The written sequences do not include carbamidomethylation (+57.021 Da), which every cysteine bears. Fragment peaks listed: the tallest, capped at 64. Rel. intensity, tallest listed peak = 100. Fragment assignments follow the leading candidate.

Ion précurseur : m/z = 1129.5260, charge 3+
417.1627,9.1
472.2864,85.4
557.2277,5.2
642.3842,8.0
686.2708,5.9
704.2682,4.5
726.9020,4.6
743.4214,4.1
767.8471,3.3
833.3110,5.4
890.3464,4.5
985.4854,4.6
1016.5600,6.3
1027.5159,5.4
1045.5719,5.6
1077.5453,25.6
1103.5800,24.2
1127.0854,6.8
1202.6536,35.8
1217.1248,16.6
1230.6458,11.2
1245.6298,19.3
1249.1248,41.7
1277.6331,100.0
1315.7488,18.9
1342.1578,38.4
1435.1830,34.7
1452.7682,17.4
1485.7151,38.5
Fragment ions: {"b4": 417.1627, "y4": 472.2864, "b6-H2O": 557.2277, "y6": 642.3842, "b7-H2O": 686.2708, "b7": 704.2682, "y13++": 726.9020, "y7": 743.4214, "b8": 833.3110, "b9": 890.3464, "y9": 1016.5600, "y19++": 1077.5453, "y10": 1103.5800, "y20++": 1127.0854, "y11": 1202.6536, "y22-CH4SO++": 1217.1248, "y23-CH4SO++": 1245.6298, "y22++": 1249.1248, "y23++": 1277.6331, "y12": 1315.7488, "y24++": 1342.1578, "y26++": 1435.1830, "y13": 1452.7682, "y27++": 1485.7151}
Sequence: AESETGEEGPM[+15.9949]VTES[+27.9949]DIQHIVSSWTGIPVEK - 20% / AESETGEEGPM[+15.9949]VT[+27.9949]ESDIQHIVSSWTGIPVEK - 15% / something else - 65%
The fragments leave the site open.
Measured neutral mass: 3385.556 Da

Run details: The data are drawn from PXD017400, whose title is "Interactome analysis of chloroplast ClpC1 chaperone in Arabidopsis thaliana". The sample analysed here came from Arabidopsis thaliana. Proteins were cut into peptides with trypsin. The experiment used Q Exactive as its mass spectrometer.